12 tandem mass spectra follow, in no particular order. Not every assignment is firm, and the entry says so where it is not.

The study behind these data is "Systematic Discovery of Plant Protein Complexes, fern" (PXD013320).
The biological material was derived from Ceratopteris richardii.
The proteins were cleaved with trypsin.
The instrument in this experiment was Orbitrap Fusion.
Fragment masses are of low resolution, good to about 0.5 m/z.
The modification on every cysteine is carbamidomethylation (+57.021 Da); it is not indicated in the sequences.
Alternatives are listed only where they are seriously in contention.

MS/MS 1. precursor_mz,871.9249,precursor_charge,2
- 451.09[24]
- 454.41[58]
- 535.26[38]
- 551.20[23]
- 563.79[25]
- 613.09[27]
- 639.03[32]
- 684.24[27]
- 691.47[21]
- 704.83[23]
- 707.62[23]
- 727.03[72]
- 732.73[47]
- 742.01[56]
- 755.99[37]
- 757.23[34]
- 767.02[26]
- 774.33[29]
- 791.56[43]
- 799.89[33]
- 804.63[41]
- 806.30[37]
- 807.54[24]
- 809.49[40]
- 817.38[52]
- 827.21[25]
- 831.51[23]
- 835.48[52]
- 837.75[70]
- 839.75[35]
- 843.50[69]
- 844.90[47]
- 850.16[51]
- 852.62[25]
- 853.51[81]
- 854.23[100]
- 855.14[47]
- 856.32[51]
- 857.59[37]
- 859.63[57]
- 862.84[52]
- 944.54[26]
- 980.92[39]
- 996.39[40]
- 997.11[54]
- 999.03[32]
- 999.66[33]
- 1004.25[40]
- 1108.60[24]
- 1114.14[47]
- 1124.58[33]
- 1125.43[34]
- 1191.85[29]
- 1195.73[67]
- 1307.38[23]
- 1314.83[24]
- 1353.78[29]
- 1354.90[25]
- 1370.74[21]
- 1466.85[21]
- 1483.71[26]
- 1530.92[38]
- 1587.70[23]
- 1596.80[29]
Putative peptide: LFEGTAQQM[Oxidation]WTSLSK [99%]
Monoisotopic mass: 1741.8345 Da
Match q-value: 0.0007
From protein: hydroxyacylglutathione hydrolase (KP509_24G057400, A0A8T2RV54)
Species: Ceratopteris richardii
Interpreted peaks: [(535.26, "y5"), (996.39, "y8 +QM[Oxidation]W"), (1124.58, "y9 +Q"), (1195.73, "y10 +A"), (1353.78, "y12 +GT"), (742.01, "y13 2+ +E"), (1596.80, "b14"), (862.84, "p-H2O 2+"), (1354.90, "y12 isotope")]

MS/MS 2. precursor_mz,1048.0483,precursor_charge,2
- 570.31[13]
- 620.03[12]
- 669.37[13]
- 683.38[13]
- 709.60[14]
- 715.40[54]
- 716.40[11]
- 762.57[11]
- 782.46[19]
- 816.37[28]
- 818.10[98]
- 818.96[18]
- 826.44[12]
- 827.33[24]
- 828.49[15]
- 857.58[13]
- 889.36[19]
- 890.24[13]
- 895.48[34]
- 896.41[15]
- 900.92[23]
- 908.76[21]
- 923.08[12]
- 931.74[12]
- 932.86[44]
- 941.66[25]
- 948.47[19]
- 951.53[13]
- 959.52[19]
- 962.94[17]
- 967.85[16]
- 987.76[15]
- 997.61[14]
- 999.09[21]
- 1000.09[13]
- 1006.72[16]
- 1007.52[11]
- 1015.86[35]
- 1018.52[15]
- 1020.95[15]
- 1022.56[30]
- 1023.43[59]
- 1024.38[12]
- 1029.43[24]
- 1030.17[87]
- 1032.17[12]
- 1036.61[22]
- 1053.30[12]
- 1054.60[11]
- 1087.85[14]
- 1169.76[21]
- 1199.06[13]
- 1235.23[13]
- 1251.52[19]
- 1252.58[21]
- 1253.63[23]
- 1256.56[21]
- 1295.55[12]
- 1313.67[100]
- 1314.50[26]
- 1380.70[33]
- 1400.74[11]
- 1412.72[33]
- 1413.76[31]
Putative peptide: IIDDLIVGSQPQTPQDIDK [90%]
Monoisotopic mass: 2094.0845 Da
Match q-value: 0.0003
From protein: Uncharacterized protein (KP509_34G038300, A0A8T2QLD5)
Species: Ceratopteris richardii
Interpreted peaks: [(715.40, "y6"), (816.37, "y7 +T"), (1256.56, "y11"), (1313.67, "y12 +G"), (1412.72, "y13 +V"), (570.31, "b5"), (683.38, "b6 +I"), (782.46, "b7 +V"), (1054.60, "b10 +GSQ"), (1380.70, "b13 +PQT"), (1036.61, "b10-H2O"), (716.40, "y6 isotope"), (1314.50, "y12 isotope"), (1413.76, "y13 isotope")]

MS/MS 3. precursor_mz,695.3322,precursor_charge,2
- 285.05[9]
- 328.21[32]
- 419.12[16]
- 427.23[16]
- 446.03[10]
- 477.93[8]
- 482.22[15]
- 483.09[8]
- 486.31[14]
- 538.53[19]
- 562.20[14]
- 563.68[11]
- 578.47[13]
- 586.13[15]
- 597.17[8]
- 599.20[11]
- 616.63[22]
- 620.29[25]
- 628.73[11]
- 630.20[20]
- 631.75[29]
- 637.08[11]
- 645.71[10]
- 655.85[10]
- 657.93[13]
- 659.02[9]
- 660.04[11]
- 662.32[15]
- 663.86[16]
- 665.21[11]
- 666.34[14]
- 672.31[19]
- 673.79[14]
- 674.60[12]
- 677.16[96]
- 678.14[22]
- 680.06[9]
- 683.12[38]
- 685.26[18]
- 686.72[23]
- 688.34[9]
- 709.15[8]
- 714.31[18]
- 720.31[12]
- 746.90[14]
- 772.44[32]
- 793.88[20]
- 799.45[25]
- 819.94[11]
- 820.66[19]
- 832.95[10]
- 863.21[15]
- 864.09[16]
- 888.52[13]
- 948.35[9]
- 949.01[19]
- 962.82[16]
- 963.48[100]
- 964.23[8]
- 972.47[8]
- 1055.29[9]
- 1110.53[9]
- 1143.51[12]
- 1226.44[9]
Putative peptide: VEVVPDGM[Oxidation]TSDPK [90%]
Monoisotopic mass: 1388.6493 Da
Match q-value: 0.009
From protein: Glycosyltransferase (KP509_16G058500, A0A8T2T3C3)
Species: Ceratopteris richardii
Interpreted peaks: [(963.48, "y9"), (482.22, "y9 2+"), (328.21, "b3 +VEV"), (427.23, "b4 +V"), (1143.51, "y11-H2O")]

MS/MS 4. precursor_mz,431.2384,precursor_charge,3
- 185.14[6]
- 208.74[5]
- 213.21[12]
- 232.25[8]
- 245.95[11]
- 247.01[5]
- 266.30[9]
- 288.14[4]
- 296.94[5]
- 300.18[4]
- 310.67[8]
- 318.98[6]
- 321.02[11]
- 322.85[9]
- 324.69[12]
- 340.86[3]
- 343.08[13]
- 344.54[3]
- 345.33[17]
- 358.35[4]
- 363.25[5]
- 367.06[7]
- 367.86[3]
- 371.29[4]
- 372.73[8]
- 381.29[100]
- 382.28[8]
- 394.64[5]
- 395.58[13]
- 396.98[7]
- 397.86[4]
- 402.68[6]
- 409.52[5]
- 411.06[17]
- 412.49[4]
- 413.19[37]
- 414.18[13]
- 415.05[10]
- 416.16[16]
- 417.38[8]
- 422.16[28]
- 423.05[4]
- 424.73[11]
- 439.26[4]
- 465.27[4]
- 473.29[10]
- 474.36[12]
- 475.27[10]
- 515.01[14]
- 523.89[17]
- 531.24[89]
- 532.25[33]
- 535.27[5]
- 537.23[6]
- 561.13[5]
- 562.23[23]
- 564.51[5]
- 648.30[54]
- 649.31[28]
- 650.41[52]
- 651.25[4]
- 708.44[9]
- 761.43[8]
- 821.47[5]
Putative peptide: KEYNLLDAVAR [99%]
Monoisotopic mass: 1290.6932 Da
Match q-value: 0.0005
Interpreted peaks: [(245.95, "y2 +AR"), (345.33, "y3 +V"), (416.16, "y4 +A"), (531.24, "y5 +D"), (266.30, "y5 2+"), (322.85, "y6 2+ +L"), (535.27, "b4"), (648.30, "b5 +L"), (324.69, "b5 2+"), (761.43, "b6 +L"), (381.29, "b6 2+"), (474.36, "b8 2+ +DA"), (523.89, "b9 2+ +V"), (532.25, "y5 isotope"), (649.31, "b5 isotope")]

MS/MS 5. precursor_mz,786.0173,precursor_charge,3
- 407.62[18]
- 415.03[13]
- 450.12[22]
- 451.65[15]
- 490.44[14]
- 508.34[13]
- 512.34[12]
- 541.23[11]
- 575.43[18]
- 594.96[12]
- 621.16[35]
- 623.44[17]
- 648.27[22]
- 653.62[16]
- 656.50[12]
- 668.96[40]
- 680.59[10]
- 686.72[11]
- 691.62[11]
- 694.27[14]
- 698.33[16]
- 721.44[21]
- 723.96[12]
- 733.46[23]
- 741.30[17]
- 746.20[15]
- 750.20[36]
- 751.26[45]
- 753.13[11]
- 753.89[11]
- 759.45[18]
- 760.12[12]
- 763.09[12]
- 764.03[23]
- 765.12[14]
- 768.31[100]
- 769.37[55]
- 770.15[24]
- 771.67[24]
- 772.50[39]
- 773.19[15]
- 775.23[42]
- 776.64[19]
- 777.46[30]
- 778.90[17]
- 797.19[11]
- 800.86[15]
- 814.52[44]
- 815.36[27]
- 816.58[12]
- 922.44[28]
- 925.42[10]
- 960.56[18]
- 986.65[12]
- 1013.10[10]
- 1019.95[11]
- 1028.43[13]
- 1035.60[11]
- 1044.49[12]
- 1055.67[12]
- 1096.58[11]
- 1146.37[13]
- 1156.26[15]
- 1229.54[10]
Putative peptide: YHESDSTYQNSETPPLSSWK [90%]
Monoisotopic mass: 2355.0291 Da
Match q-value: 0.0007
From protein: NADP-dependent oxidoreductase domain-containing protein (KP509_10G068000, A0A8T2U5X2)
Species: Ceratopteris richardii
Interpreted peaks: [(814.52, "y7"), (1044.49, "y9 +ET"), (623.44, "y11 2+ +NS"), (1028.43, "y18 2+"), (721.44, "b12 2+"), (925.42, "b16 2+"), (815.36, "y7 isotope")]

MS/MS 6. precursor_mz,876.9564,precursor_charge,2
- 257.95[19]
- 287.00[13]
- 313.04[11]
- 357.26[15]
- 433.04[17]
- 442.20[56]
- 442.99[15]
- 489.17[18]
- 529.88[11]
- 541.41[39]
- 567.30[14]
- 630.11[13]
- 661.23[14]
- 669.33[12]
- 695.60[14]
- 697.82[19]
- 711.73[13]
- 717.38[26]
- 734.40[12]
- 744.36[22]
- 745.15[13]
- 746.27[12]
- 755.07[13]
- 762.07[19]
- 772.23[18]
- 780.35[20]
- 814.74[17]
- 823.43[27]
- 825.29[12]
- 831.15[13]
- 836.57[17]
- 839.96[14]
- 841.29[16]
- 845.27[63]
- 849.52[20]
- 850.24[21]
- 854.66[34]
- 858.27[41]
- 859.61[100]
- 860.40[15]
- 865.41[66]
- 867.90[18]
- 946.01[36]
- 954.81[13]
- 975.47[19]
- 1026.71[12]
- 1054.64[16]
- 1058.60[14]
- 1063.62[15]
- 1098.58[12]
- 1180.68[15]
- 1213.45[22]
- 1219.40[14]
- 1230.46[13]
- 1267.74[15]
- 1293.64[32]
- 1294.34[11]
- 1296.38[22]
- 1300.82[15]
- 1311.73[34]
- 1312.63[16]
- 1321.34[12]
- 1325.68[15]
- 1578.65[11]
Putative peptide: DAVSLSGGPNWQVPLGR [99%]
Monoisotopic mass: 1751.8955 Da
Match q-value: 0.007
From protein: Peroxidase (KP509_04G088500, A0A8T2UZA0)
Species: Ceratopteris richardii
Interpreted peaks: [(442.20, "y4"), (541.41, "y5 +V"), (1180.68, "y11"), (1267.74, "y12 +S"), (734.40, "y14 2+ +SL"), (630.11, "b7"), (1311.73, "b13"), (1578.65, "b16 +PLG"), (1293.64, "b13-H2O"), (669.33, "y6 or b8-H2O"), (867.90, "p-H2O 2+"), (1312.63, "b13 isotope")]

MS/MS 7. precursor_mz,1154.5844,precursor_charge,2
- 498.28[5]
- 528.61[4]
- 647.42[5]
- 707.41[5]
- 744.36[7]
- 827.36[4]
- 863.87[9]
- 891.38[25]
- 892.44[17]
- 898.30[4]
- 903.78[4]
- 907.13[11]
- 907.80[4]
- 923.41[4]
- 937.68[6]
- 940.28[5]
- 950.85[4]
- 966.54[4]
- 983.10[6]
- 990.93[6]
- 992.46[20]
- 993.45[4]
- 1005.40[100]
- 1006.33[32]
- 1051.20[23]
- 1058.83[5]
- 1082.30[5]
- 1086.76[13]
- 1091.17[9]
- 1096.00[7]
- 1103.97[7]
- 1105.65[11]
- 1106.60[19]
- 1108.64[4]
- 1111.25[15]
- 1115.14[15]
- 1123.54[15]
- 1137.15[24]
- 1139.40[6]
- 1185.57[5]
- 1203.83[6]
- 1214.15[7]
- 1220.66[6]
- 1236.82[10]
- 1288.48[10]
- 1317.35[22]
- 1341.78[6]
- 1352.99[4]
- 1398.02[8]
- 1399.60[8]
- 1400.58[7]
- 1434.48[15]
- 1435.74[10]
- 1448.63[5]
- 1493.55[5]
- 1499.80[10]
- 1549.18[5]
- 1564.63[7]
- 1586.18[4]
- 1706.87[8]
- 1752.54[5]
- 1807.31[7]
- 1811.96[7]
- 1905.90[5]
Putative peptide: IFVNETGLDDVLTPEEFIEK [60%]
Interpreted peaks: [(891.38, "y7"), (992.46, "y8 +T"), (1105.65, "y9 +L"), (1434.48, "y12 +DDV"), (647.42, "y5-H2O"), (744.36, "b7-NH3"), (1185.57, "b11-H2O"), (1399.60, "b13-H2O"), (892.44, "y7 isotope"), (993.45, "y8 isotope")]

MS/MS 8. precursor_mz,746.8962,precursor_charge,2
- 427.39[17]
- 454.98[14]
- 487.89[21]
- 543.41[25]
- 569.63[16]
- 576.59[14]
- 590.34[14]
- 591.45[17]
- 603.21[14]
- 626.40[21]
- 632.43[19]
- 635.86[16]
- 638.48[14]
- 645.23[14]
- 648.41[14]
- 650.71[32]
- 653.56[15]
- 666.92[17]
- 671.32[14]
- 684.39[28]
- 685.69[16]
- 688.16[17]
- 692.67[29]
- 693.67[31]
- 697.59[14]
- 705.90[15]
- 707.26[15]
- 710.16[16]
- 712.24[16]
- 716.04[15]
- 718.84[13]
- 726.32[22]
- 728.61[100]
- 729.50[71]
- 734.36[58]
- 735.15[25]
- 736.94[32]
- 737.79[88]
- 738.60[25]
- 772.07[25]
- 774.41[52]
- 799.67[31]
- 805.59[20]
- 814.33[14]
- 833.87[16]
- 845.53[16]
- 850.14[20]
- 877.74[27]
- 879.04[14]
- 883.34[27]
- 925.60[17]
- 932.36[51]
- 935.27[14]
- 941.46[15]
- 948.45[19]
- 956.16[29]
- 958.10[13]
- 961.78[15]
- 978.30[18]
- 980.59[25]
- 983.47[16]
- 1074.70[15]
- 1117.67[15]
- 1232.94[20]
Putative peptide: FIGTAASAAITMNPK [90%]
Monoisotopic mass: 1491.7755 Da
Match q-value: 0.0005
From protein: Heat shock 70 kDa protein 14 (KP509_02G028700, A0A8T2V7T7)
Species: Ceratopteris richardii
Interpreted peaks: [(590.34, "y5"), (774.41, "y7 +AI"), (845.53, "y8 +A"), (932.36, "y9 +S"), (1074.70, "y11 +AA"), (648.41, "b7"), (543.41, "b6-H2O"), (737.79, "p-H2O 2+")]

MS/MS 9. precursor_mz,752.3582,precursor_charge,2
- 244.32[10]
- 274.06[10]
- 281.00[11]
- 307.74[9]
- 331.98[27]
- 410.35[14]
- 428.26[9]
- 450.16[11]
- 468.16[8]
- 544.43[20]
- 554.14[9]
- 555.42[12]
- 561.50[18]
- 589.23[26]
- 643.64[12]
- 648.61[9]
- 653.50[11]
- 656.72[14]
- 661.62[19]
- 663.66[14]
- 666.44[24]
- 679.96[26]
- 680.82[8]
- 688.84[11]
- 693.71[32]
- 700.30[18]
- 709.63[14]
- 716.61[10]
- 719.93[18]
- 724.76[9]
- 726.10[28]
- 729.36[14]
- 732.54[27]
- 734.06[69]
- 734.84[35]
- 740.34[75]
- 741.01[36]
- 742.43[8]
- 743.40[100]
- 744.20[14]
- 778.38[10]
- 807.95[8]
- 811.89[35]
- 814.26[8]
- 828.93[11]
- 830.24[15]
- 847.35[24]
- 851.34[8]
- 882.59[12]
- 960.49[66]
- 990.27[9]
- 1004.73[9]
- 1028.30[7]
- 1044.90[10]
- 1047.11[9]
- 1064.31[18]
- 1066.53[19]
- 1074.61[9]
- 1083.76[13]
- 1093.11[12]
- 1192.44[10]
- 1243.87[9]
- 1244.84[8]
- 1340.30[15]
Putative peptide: QSGTAVGYSYSAANK [90%]
Monoisotopic mass: 1502.7001 Da
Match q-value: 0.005
Interpreted peaks: [(331.98, "y3 +ANK"), (653.50, "y6 +YSA"), (740.34, "y7 +S"), (960.49, "y9 +GY"), (544.43, "b6"), (851.34, "b9 +GYS"), (428.26, "b5-NH3"), (743.40, "p-H2O 2+")]

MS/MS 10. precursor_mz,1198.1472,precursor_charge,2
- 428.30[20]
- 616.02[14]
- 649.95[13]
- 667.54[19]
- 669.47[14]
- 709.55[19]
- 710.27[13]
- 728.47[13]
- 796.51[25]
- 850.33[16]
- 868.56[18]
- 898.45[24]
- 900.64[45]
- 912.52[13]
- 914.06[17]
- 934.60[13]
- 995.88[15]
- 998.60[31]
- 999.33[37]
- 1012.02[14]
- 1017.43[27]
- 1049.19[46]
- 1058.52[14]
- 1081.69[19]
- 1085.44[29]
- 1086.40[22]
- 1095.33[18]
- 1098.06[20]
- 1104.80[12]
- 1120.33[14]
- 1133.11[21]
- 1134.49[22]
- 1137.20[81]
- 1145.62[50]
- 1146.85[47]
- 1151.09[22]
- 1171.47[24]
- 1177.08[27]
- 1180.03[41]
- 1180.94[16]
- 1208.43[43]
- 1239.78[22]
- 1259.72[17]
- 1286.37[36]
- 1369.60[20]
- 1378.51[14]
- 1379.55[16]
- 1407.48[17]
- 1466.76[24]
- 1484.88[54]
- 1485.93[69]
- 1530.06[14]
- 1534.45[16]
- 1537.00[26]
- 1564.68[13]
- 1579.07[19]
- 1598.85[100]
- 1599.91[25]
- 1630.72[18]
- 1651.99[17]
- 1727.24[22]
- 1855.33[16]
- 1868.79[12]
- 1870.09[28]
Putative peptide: LIGAGDAAQNPELFTTSPALAIPK [99%]
Monoisotopic mass: 2394.2795 Da
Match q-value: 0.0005
From protein: Acetyl-CoA C-acetyltransferase (KP509_21G051500, A0A8T2SBC1)
Species: Ceratopteris richardii
Interpreted peaks: [(428.30, "y4"), (709.55, "y7 +PAL"), (796.51, "y8 +S"), (998.60, "y10 +TT"), (1145.62, "y11 +F"), (1484.88, "y14 +PEL"), (1598.85, "y15 +N"), (669.47, "b8")]

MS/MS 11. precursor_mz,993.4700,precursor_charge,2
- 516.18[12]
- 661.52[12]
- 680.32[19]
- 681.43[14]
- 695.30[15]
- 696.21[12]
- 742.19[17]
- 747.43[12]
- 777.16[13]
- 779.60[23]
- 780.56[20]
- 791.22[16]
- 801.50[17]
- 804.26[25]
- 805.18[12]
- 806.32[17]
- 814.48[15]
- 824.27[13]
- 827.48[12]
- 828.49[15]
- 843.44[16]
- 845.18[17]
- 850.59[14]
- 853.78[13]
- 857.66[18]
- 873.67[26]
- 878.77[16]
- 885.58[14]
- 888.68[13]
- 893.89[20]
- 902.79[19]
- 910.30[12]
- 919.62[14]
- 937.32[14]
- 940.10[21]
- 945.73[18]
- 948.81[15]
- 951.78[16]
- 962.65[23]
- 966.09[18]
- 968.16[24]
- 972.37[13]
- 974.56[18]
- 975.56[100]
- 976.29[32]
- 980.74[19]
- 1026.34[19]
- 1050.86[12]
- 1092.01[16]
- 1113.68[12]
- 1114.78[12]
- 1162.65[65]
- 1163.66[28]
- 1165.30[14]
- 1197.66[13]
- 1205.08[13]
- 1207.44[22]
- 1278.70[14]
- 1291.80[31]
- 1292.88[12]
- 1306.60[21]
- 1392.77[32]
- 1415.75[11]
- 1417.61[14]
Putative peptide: DYGEETEGLNVVQEYLK [90%]
Monoisotopic mass: 1984.9266 Da
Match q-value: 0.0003
Interpreted peaks: [(680.32, "y5"), (779.60, "y6 +V"), (1162.65, "y10"), (1291.80, "y11 +E"), (1392.77, "y12 +T"), (695.30, "b6"), (824.27, "b7 +E"), (1207.44, "b11"), (1306.60, "b12 +V"), (974.56, "y8-H2O"), (975.56, "y8-NH3"), (806.32, "b7-H2O"), (976.29, "b9-H2O"), (1417.61, "b13-NH3"), (1163.66, "y10 isotope"), (1292.88, "y11 isotope")]

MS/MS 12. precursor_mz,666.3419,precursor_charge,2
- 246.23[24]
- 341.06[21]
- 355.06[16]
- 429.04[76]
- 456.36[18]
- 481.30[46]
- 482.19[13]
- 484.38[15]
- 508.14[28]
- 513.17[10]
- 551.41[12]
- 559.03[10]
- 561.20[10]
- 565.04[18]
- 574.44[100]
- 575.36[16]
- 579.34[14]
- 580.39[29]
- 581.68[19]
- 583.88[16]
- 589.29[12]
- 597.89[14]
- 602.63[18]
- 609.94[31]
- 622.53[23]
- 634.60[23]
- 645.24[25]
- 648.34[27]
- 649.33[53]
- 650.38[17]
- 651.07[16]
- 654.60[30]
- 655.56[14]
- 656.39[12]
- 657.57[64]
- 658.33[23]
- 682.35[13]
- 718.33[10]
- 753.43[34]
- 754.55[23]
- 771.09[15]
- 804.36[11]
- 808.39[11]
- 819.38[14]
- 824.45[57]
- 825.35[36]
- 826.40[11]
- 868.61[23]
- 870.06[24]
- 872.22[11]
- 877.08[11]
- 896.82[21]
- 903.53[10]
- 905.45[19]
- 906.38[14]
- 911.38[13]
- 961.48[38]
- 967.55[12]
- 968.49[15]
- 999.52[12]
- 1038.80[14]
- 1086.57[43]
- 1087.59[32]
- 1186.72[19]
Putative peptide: LAWHAAGTYDVK [99%]
Monoisotopic mass: 1330.6670 Da
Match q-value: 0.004
From protein: L-ascorbate peroxidase (KP509_32G016300, A0A8T2QRY4)
Species: Ceratopteris richardii
Interpreted peaks: [(246.23, "y2 +VK"), (682.35, "y6"), (753.43, "y7 +A"), (824.45, "y8 +A"), (961.48, "y9 +H"), (481.30, "y9 2+"), (574.44, "y10 2+ +W"), (609.94, "y11 2+ +A"), (579.34, "b5"), (808.39, "b8 +AGT"), (1086.57, "b10 +YD"), (551.41, "a5"), (657.57, "p-H2O 2+"), (825.35, "y8 isotope"), (1087.59, "b10 isotope")]